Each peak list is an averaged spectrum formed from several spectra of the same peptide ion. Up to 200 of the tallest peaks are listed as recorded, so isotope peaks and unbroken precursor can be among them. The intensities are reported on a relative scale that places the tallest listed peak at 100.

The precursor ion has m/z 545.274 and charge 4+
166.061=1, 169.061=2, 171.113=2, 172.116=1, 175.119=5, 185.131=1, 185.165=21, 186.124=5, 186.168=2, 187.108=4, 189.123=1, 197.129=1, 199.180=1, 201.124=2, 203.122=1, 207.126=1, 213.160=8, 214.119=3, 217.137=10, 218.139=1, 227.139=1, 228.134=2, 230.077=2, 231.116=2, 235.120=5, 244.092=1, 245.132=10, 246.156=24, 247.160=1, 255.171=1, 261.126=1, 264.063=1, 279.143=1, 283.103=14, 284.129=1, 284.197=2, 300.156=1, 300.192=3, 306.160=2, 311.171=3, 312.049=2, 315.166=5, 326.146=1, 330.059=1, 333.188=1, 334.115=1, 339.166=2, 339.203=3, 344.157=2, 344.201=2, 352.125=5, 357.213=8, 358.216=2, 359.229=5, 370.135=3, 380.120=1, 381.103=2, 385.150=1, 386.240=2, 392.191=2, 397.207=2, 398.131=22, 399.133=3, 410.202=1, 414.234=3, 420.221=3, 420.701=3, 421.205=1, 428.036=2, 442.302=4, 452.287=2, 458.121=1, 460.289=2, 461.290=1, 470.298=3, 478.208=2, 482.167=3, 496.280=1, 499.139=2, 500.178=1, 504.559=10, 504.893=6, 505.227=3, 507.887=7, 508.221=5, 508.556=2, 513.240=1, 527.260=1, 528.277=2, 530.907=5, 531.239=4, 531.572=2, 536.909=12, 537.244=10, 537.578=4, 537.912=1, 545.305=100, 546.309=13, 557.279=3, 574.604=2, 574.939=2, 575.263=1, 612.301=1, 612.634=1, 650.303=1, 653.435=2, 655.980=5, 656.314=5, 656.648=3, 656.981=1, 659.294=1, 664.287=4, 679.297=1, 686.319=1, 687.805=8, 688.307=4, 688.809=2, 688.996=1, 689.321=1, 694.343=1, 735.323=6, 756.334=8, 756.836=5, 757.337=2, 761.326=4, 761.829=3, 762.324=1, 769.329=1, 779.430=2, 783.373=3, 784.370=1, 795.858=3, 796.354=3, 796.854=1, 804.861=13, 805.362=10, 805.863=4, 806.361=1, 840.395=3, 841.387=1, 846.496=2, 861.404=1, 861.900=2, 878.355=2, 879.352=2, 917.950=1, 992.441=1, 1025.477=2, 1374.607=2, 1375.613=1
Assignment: LVMLLPHGYEGQGPEHSSAR
Match probability: 0.99
Other candidates: nothing close
Modifications: none | Protein: 2-oxoglutarate dehydrogenase E1 component (sucA, P0AFG3) | Residues: 714-733 | Protein's organism: Escherichia coli | Order taken from the database: Y9-E10, G11-Q12
Ion assignments: 246.156: y2; 185.165: a2; 804.861: y15++; 536.909: y15+++; 805.362: y15++ isotope; 217.137: int. ML-CO; 504.559: y14+++; 245.132: int. ML; 537.244: y15+++ isotope; 687.805: y13++; 213.160: b2; 756.334: y14++; 504.893: y14+++ isotope; 656.314: y18+++ isotope; 235.120: int. PH; 655.980: y18+++; 175.119: y1; 756.836: y14++ isotope; 688.307: y13++ isotope; 537.578: y15+++ 2nd isotope; 805.863: y15++ 2nd isotope; 420.221: y4; 840.395: y8; 557.279: y5; 796.354: y15-H2O++ isotope; 795.858: y15-H2O++; 656.648: y18+++ 2nd isotope; 420.701: y8++; 505.227: y14+++ 2nd isotope; 783.373: y7; 344.201: b3; 1374.607: y13; 574.604: y16+++; 392.191: y7++; 757.337: y14++ 2nd isotope; 231.116: int. VM; 574.939: y16+++ isotope; 186.168: a2 isotope; 358.216: int. MLL; 688.809: y13++ 2nd isotope; 1025.477: y10; 861.900: y16++ isotope; 861.404: y16++; 841.387: y8 isotope; 279.143: y5++; 1375.613: y13 isotope; 207.126: int. PH-CO; 284.129: int. GPE; 806.361: y15++ 3rd isotope; 513.240: y10++; 796.854: y15-H2O++ 2nd isotope; 537.912: y15+++ 3rd isotope; 656.981: y18+++ 3rd isotope; 203.122: int. VM-CO; 659.294: y12++; 679.297: y13-NH3++; 247.160: y2 isotope; 461.290: int. LLPH; 421.205: y8++ isotope; 784.370: y7 isotope; 689.321: y19+++ isotope; 333.188: y3; 688.996: y19+++; 917.950: y17++; 686.319: y6; 612.301: y17+++; 612.634: y17+++ isotope; 218.139: int. ML-CO isotope

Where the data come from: This sample is of Escherichia coli origin. Fragmentation = HCD.